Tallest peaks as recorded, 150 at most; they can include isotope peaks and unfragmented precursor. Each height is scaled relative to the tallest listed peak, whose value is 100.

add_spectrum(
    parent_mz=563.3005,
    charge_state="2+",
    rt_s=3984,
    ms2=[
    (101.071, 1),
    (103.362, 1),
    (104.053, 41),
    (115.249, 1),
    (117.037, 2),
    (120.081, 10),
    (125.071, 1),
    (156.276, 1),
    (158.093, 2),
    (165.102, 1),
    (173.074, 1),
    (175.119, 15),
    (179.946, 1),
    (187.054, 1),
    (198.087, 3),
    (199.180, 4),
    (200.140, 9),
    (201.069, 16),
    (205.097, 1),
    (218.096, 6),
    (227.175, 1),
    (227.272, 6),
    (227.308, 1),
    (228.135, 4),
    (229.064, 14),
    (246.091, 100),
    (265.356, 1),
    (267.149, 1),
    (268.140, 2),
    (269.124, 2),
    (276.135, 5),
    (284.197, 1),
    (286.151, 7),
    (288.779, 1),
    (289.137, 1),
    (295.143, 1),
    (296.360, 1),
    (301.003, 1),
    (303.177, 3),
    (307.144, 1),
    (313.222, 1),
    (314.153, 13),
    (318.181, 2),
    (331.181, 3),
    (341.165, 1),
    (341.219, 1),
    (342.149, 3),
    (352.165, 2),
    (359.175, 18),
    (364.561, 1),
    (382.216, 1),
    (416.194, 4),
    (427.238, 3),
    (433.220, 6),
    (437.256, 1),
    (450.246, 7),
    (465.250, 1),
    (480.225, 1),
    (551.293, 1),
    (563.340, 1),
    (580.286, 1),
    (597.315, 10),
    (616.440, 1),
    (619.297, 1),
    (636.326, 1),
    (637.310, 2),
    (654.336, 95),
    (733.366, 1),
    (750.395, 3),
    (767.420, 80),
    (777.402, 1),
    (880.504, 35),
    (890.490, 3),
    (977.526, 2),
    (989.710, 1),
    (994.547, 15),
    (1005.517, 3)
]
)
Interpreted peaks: 175.119 = y1 +R, 303.177 = y2 +Q, 450.246 = y3 +F, 597.315 = y4 +F, 654.336 = y5 +G, 767.420 = y6 +L, 880.504 = y7 +I, 994.547 = y8 +N, 246.091 = b2 +MN, 359.175 = b3 +I, 158.093 = y1-NH3, 286.151 = y2-NH3, 433.220 = y3-NH3, 580.286 = y4-NH3, 637.310 = y5-NH3, 750.395 = y6-NH3, 977.526 = y8-NH3, 229.064 = b2-NH3, 341.165 = b3-H2O, 342.149 = b3-NH3, 218.096 = a2, 331.181 = a3, 199.180 = internal-IL-CO, 200.140 = internal-NI-CO, 205.097 = internal-GF, 227.175 = internal-IL, 228.135 = internal-NI, 267.149 = internal-FF-CO, 276.135 = internal-FQ, 284.197 = internal-ILG, 295.143 = internal-FF, 318.181 = internal-LGF, 341.219 = internal-NIL, 352.165 = internal-GFF, 465.250 = internal-LGFF, 480.225 = internal-GFFQ, 101.071 = imm. Q, 104.053 = imm. M, 120.081 = imm. F
Possible peptides:
  MNILGFFQR (very strong, 99%)
PTMs: none
Molecular formula: C52H80N14O12S
Intensity explained: 86%
Neutral mass: 1124.586 Da

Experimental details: Proteins were subjected to digestion with trypsin. These are HCD spectra.